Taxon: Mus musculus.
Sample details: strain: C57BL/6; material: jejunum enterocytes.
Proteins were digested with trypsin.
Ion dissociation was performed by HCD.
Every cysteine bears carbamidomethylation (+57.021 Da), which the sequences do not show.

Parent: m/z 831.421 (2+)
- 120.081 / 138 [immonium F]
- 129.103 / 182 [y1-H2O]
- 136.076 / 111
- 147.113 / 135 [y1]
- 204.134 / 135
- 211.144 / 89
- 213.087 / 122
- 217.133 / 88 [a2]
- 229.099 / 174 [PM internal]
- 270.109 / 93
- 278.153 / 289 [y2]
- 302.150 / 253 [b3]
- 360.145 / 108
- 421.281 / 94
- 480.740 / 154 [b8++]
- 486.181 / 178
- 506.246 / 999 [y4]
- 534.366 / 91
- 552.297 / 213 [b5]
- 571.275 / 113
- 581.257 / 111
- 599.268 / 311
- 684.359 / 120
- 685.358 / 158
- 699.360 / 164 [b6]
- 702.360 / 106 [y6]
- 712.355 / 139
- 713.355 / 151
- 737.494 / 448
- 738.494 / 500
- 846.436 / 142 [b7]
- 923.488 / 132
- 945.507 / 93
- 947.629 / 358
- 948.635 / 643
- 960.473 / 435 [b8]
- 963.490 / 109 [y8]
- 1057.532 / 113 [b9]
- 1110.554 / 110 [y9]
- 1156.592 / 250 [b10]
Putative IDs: {"[Delta:H(2)C(2)]-FAGLHFFNPVPMMK": "fairly high"}
Explained intensity: 49%; Bonds covered: 9 of 13; Protein match: Hydroxyacyl-coenzyme A dehydrogenase, mitochondrial (Hadh, Q61425); Residues: 166-179; Measured neutral mass: 1660.827 Da; Order taken from the database: F1-G3, L4-H5, P11-M12